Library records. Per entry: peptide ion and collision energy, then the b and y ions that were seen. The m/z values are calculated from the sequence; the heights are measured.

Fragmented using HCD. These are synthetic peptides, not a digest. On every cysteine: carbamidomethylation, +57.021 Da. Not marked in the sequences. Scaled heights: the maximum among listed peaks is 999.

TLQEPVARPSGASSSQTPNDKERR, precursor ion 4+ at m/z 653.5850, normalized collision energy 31
166.11, 4 y2^2
175.12, 24 y1
215.14, 160 b2
294.68, 88 y4^2
331.22, 24 y2
343.20, 73 b3
457.74, 10 y7^2
472.24, 44 b4
508.27, 4 y8^2
572.95, 4 y16^3
588.36, 4 y4
615.81, 7 y10^2
624.98, 16 y17^3
648.66, 51 y18^3
659.33, 9 y11^2
681.68, 32 y19^3
702.84, 12 y12^2
714.03, 999 y20^3
757.05, 427 y21^3
799.73, 833 y22^3
837.43, 20 y23^3
858.92, 31 y16^2

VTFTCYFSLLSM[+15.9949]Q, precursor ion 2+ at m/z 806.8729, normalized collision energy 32
147.08, 674 y1
201.12, 275 b2
294.11, 999 y2
348.19, 58 b3
381.14, 889 y3
449.24, 71 b4
494.23, 303 y4
607.31, 49 y5
694.34, 69 y6
772.33, 146 b6
841.41, 68 y7
919.40, 65 b7

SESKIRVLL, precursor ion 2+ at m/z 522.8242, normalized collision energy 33
132.10, 98 y1
217.08, 528 b2
245.19, 90 y2
304.11, 68 b3
351.20, 190 b6^2
371.27, 77 y6^2
400.73, 186 b7^2
414.79, 543 y7^2
432.21, 22 b4
457.28, 182 b8^2
479.31, 69 y8^2
500.36, 290 y4
545.29, 58 b5
613.44, 713 y5
701.39, 74 b6
741.53, 284 y6
800.46, 93 b7
828.57, 999 y7
913.55, 27 b8
957.61, 19 y8

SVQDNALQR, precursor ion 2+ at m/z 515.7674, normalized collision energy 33
175.12, 219 y1
187.11, 361 b2
301.17, 12 y5^2
303.18, 329 y2
315.17, 57 b3
358.69, 2 y6^2
416.26, 348 y3
422.72, 138 y7^2
430.19, 18 b4
472.25, 18 y8^2
487.30, 214 y4
544.24, 5 b5
601.34, 424 y5
615.27, 18 b6
716.37, 673 y6
844.43, 999 y7
856.42, 4 b8
943.50, 4 y8

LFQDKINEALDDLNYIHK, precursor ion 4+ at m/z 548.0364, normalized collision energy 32
147.11, 486 y1
261.16, 666 b2
284.17, 669 y2
394.23, 281 y6^2
397.26, 299 y3
451.74, 250 y7^2
504.25, 139 b4
509.25, 182 y8^2
560.32, 484 y4
601.31, 201 y10^2
632.34, 204 b5
643.66, 218 y16^3
644.33, 177 b11^2
674.36, 735 y5
692.68, 199 y17^3
787.45, 353 y6
902.47, 400 y7
1017.50, 999 y8